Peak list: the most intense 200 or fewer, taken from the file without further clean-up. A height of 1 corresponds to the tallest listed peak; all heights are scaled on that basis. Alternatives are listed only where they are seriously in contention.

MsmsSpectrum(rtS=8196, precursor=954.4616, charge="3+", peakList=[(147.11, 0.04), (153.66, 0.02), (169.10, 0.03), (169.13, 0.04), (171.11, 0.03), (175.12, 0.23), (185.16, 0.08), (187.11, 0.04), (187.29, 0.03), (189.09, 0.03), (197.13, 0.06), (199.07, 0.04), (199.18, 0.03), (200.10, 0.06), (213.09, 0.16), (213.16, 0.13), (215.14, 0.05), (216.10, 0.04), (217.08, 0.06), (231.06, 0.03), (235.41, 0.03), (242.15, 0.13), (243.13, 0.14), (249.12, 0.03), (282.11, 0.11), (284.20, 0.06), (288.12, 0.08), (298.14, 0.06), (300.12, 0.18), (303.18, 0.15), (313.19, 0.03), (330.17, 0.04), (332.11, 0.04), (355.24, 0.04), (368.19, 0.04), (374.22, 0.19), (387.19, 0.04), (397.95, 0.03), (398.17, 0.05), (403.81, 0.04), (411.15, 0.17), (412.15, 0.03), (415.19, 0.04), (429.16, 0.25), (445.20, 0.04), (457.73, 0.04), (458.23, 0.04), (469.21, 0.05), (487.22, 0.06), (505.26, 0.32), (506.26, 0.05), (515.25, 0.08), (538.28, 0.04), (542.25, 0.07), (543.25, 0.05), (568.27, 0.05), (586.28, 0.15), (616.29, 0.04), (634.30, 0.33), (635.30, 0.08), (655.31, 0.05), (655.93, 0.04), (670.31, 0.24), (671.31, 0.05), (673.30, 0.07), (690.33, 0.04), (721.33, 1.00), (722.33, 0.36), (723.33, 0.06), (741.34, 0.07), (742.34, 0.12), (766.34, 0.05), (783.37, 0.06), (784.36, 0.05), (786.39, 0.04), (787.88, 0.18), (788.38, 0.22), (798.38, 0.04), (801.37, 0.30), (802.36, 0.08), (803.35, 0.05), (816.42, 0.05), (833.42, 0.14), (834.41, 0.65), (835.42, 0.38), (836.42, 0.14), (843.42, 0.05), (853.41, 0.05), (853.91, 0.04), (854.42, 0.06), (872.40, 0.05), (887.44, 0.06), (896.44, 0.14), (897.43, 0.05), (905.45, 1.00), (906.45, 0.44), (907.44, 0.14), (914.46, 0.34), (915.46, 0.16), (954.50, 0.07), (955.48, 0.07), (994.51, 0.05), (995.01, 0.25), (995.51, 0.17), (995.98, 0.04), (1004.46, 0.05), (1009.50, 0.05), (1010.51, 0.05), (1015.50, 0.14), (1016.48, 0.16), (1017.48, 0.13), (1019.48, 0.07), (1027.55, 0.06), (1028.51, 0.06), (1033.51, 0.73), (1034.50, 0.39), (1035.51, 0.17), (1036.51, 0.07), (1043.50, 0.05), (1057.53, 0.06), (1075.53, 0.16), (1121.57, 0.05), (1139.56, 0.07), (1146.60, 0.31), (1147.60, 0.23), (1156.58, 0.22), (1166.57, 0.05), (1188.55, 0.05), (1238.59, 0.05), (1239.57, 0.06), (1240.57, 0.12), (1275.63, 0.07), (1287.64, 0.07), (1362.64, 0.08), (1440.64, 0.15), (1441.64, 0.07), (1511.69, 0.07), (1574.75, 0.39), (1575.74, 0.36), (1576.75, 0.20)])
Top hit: VSEAQASQILEMPDSELQALSEMAQR (firm)
Intensity explained: 68%
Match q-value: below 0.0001
Protein match: DNA polymerase III subunit gamma/tau (dnaX, A0A1Z3N453)
Position in protein: 297-322
Precursor neutral mass: 2860.363 Da
Peak assignments:
- b2-H2O, 169.10
- y1, 175.12
- b2, 187.11
- internal-SE-CO, 189.09
- internal-SE-H2O, 199.07
- internal-AQ, 200.10
- internal-PD, 213.09
- internal-LE-CO, 215.14
- internal-SQ, 216.10
- internal-SE, 217.08
- internal-QI, 242.15
- internal-LE, 243.13
- internal-PDS-H2O, 282.11
- internal-SEA, 288.12
- b3-H2O, 298.14
- internal-PDS, 300.12
- y2, 303.18
- internal-LQA, 313.19
- internal-SEL, 330.17
- internal-DSE, 332.11
- internal-QIL, 355.24
- y3, 374.22
- b4, 387.19
- internal-PDSE, 429.16
- internal-SELQ, 458.23
- y4, 505.26
- y4 iso1, 506.26
- b5, 515.25
- b6-H2O, 568.27
- b6, 586.28
- y5-H2O, 616.29
- y5, 634.30
- y5 iso1, 635.30
- b7-H2O, 655.31
- internal-PDSELQ, 670.31
- internal-PDSELQ iso1, 671.31
- y6, 721.33
- y6 iso1, 722.33
- b8-H2O, 783.37
- y14(2+), 787.88
- y14(2+) iso1, 788.38
- b8, 801.37
- y7-H2O, 816.42
- y7, 834.41
- y7 iso1, 835.42
- y7 iso2, 836.42
- y15(2+), 853.41
- y15(2+) iso1, 853.91
- y8-H2O, 887.44
- b9-H2O, 896.44
- b9-NH3, 897.43
- y8, 905.45
- y8 iso1, 906.45
- b9, 914.46
- b9 iso1, 915.46
- y9-H2O, 1015.50
- y9-NH3, 1016.48
- y9-NH3 iso1, 1017.48
- b10, 1027.55
- y9, 1033.51
- b11-NH3, 1139.56
- y10, 1146.60
- y10 iso1, 1147.60
- b11, 1156.58
- y11, 1275.63
- b12, 1287.64
- y14, 1574.75

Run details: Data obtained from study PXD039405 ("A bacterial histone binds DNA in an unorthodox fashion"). The proteins were cleaved with trypsin. Fragmentation mode: HCD.